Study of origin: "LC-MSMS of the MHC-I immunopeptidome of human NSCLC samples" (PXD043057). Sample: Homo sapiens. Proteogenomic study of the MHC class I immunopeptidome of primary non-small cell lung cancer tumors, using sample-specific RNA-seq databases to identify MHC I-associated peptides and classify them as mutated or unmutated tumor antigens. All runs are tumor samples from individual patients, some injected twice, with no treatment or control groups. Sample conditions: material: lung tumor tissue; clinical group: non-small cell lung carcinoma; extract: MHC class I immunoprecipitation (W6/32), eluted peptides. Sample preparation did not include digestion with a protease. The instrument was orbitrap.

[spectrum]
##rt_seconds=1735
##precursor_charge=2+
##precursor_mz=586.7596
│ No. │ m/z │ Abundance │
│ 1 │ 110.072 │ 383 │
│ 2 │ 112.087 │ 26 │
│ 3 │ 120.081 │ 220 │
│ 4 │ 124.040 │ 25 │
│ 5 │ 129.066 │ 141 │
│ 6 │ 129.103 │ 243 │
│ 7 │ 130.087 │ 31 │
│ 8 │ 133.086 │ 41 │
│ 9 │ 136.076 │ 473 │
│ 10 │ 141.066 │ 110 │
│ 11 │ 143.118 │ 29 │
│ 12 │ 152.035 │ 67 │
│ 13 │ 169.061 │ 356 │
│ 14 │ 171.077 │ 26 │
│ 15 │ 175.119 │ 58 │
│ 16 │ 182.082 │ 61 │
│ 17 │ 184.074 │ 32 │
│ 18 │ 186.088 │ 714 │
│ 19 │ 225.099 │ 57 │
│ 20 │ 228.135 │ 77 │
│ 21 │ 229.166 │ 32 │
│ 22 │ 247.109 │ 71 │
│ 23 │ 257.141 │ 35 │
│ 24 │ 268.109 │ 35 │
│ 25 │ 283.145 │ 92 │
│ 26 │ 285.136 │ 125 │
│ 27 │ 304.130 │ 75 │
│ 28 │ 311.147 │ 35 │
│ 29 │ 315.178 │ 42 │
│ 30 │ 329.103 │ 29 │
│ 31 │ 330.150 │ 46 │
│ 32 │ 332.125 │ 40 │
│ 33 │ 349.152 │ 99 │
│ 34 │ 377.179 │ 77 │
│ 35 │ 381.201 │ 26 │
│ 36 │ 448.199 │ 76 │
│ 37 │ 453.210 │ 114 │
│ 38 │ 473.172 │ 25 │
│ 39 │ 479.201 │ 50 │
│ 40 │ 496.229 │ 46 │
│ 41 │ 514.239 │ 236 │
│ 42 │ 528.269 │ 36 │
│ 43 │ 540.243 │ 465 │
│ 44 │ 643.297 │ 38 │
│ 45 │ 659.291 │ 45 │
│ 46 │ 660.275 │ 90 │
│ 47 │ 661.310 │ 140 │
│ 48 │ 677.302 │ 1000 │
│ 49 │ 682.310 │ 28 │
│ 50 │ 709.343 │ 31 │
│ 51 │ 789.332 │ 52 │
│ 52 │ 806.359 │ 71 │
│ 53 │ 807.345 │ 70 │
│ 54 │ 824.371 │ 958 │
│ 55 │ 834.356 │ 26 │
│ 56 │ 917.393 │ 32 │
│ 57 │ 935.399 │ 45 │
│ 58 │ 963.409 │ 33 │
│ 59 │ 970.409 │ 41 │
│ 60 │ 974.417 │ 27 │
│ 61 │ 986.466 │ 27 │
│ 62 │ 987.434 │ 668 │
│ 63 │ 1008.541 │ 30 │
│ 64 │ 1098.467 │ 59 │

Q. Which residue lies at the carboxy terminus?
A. The residue is tyrosine (Y).

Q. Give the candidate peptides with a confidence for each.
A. GQYFHSRDY, probability 99%

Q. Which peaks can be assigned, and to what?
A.
mz,ion
110.072,H immonium
112.087,R-NH3 immonium
120.081,F immonium
136.076,Y immonium
169.061,b2-NH3
182.082,y1
186.088,b2
225.099,int HS
257.141,int FH-CO
285.136,int FH
330.150,y5-H2O²⁺
332.125,b3-NH3
349.152,b3
381.201,int HSR
448.199,int YFH
453.210,y3
496.229,b8²⁺
528.269,int FHSR
540.243,y4
659.291,y5-H2O
660.275,y5-NH3
677.302,y5
806.359,y6-H2O
807.345,y6-NH3
824.371,y6
970.409,y7-NH3
974.417,b8-NH3
987.434,y7
1098.467,y8-NH3

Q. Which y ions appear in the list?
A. y1, y3, y4, y5, y6 and y7.

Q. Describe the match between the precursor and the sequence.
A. The calculated value is m/z 586.7596, and the resulting error is 0.0 ppm.